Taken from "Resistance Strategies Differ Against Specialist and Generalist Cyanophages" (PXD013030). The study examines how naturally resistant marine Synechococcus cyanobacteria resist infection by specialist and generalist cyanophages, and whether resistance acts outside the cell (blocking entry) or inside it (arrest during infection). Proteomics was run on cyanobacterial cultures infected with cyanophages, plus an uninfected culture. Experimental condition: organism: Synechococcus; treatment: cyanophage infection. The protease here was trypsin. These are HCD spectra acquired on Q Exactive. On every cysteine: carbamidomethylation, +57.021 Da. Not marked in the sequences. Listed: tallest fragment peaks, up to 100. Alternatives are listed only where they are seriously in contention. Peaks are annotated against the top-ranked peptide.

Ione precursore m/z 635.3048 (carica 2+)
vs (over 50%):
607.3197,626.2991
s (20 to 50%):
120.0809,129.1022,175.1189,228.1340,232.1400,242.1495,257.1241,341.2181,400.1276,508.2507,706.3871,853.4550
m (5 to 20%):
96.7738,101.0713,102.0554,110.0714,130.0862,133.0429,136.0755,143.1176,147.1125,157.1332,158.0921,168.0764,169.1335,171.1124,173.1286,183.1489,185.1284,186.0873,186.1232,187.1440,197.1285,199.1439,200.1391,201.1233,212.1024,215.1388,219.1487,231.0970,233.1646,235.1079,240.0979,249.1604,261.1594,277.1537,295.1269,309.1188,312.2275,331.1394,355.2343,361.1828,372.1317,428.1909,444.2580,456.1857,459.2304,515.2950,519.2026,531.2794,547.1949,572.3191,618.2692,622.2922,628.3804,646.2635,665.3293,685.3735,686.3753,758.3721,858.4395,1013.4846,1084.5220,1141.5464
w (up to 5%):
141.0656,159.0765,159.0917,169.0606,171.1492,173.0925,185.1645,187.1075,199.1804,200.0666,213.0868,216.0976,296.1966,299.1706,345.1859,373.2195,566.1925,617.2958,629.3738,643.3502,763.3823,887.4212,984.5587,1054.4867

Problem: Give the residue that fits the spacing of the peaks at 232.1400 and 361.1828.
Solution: They sit 129.0428 apart, and that matches glutamate (E) (residue mass 129.0426).

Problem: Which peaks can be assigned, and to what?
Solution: 101.07 = a1, 102.06 = imm E, 120.08 = imm F, 133.04 = imm C(cam), 158.09 = a2, 168.08 = b2-H2O, 169.06 = b2-NH3, 171.15 = int. VV-CO, 175.12 = y1, 186.09 = b2, 199.14 = int. VV, 232.14 = y2, 240.10 = b3-NH3, 257.12 = b3, 345.19 = y6-NH3++, 361.18 = y3, 400.13 = b4-NH3, 508.25 = y4, 547.19 = b5-NH3, 607.32 = y5, 626.30 = precursor-H2O++, 646.26 = b6-NH3, 706.39 = y6, 853.46 = y7, 1013.48 = y8, 1084.52 = y9, 1141.55 = y10

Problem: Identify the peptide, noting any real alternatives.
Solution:
#1 QGACFVVFEGR, probability 0.99

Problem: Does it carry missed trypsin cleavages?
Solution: None present.